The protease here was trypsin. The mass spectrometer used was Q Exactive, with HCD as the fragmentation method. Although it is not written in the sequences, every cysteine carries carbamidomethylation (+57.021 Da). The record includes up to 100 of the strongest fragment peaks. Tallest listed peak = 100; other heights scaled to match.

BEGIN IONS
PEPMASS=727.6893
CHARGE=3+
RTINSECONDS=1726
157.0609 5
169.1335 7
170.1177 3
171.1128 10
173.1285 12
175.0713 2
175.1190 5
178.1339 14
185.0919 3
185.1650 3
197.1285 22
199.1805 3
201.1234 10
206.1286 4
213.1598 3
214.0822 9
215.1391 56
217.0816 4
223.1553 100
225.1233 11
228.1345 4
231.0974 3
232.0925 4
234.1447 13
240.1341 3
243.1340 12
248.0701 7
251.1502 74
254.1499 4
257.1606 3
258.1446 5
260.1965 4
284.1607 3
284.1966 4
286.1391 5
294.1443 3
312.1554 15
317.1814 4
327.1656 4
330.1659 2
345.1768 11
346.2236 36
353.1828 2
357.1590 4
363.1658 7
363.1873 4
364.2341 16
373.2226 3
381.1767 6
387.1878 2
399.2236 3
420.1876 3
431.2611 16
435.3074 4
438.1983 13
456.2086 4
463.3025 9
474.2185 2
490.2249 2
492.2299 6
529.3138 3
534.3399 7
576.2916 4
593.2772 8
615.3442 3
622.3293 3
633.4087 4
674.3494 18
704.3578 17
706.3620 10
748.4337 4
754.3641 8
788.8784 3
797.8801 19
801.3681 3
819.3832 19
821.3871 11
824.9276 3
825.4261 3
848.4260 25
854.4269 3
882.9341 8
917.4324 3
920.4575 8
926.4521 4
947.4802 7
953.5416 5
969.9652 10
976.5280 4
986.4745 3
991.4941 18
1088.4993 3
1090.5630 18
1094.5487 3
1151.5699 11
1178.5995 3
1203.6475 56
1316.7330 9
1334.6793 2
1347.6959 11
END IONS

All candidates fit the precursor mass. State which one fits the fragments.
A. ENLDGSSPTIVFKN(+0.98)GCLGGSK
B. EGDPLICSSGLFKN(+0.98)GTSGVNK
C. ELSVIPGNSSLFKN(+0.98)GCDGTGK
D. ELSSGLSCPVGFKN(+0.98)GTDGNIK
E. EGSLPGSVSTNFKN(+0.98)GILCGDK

Option D: ELSSGLSCPVGFKN(+0.98)GTDGNIK. b and y ions matched: 2 for A, 1 for B, 4 for C, 19 for D and 2 for E.

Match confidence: 99%
Annotated peaks: 214.08 internal-SSG-H2O, 215.14 a2, 225.12 b2-H2O, 232.09 internal-SSG, 240.13 internal-SGL-H2O, 243.13 b2, 254.15 internal-PVG, 258.14 internal-SGL, 260.20 y2, 312.16 b3-H2O, 330.17 b3, 345.18 internal-LSSG, 357.16 internal-CPV, 431.26 y4, 456.21 b5-H2O, 474.22 b5, 529.31 internal-PVGFK, 576.29 y11^2, 674.35 y13^2, 704.36 y7, 754.36 y14^2, 788.88 y15-H2O^2, 797.88 y15^2, 801.37 y8-H2O, 819.38 y8, 854.43 y16^2, 882.93 y17^2, 926.45 y18^2, 947.48 y9, 969.97 y19^2, 1094.55 y10, 1151.57 y11, 1347.70 y13